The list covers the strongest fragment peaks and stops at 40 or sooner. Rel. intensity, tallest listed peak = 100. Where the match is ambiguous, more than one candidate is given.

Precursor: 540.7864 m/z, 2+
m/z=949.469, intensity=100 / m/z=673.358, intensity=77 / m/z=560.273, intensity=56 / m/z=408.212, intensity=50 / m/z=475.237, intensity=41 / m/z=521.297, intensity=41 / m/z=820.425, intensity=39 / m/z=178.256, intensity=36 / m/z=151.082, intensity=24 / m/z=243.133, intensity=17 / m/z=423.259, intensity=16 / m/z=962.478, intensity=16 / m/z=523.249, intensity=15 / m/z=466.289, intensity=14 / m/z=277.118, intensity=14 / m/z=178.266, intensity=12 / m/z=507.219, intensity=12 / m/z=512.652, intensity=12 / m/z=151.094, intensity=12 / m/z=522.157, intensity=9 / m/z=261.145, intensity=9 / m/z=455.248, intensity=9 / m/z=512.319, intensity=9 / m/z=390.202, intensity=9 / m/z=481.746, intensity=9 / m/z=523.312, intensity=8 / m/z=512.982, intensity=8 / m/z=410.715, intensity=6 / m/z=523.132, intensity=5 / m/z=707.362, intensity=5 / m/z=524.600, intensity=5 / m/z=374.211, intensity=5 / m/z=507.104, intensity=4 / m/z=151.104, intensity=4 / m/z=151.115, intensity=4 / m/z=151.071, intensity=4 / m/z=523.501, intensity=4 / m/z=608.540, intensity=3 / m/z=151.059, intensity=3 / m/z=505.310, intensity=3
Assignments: 261.15 -> y2 +EL, 408.21 -> y3 +F, 521.30 -> y4 +I, 707.36 -> y6 +GE, 374.21 -> b3 +M[Oxidation]LI, 560.27 -> b5 +GE, 673.36 -> b6 +I, 820.43 -> b7 +F, 949.47 -> b8 +E, 243.13 -> y2-H2O, 390.20 -> y3-H2O, 277.12 -> int FE
Rank 1: M[Oxidation]LIGEIFEL (0.99)
Formula: C50H81N9O15S; Calculated monoisotopic mass: 1079.5573 Da; Share of listed intensity explained: 58%; Precursor neutral mass: 1079.558 Da; Stretches of unproven order: M1-I3, G4-E5

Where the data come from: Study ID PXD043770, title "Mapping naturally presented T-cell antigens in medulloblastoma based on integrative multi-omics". Origin (species): Homo sapiens. Recorded for this sample: material: brain tumor tissue; clinical group: medulloblastoma; extract: HLA class I immunoprecipitation (W6/32). Which protease was used? None; the peptides were measured undigested. How were the spectra acquired? On Orbitrap Fusion Lumos, using CID.